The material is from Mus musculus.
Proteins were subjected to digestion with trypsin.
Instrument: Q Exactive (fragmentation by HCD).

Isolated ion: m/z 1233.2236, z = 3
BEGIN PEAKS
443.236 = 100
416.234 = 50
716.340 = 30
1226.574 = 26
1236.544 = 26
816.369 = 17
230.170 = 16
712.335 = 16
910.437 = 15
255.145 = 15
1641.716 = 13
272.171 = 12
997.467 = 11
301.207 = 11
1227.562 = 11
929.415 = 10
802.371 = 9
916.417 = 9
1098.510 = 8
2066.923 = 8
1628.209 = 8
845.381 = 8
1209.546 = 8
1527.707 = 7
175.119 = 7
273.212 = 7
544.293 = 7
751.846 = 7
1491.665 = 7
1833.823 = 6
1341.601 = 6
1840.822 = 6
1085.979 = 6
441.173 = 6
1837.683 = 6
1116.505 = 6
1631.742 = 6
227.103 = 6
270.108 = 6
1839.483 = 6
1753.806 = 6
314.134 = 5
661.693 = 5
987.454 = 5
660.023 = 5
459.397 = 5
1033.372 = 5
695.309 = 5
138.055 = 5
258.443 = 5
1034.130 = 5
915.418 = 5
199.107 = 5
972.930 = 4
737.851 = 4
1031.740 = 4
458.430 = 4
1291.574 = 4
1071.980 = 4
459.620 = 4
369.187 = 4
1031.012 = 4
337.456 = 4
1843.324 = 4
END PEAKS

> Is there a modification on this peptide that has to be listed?
Yep: a TMT 6/10/11-plex tag on the N-terminus.

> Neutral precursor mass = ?
That works out to 3696.649 Da: (m/z − 1.00728) × 3.

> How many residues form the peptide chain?
34 residues.

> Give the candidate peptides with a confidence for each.
1. (+229.16)-ADGAGDEAAERTEEPESPESVDQTSPTPGDGNPR (firm, 99%)

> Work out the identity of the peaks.
175.119 y1 | 272.171 y2 | 443.236 y4 | 712.335 y7 | 910.437 y9 | 997.467 y10 | 1098.510 y11 | 1226.574 y12 | 1341.601 y13 | 1527.707 y15 | 1753.806 y17 | 1840.822 y18 | 2066.923 y20 | 1291.574 y24²⁺ | 1491.665 y28²⁺ | 1641.716 y32²⁺ | 301.207 b1 | 416.234 b2 | 544.293 b4 | 716.340 b6 | 845.381 b7 | 916.417 b8 | 987.454 b9 | 1116.505 b10 | 751.846 b13²⁺ | 1631.742 b14 | 816.369 b14²⁺ | 929.415 b16²⁺ | 972.930 b17²⁺ | 1085.979 b19²⁺ | 1236.544 b22²⁺ | 1628.209 b30²⁺ | 255.145 y2-NH3 | 369.187 y3-NH3 | 695.309 y7-NH3 | 1209.546 y12-NH3 | 273.212 a1 | 199.107 int. PT | 227.103 int. EP | 270.108 int. PGD | 314.134 int. PES | 441.173 int. PGDGN | 230.170 tag ion

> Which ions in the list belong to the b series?
b1, b2, b4, b6, b7, b8, b9, b10, b13, b14, b16, b17, b19, b22 and b30.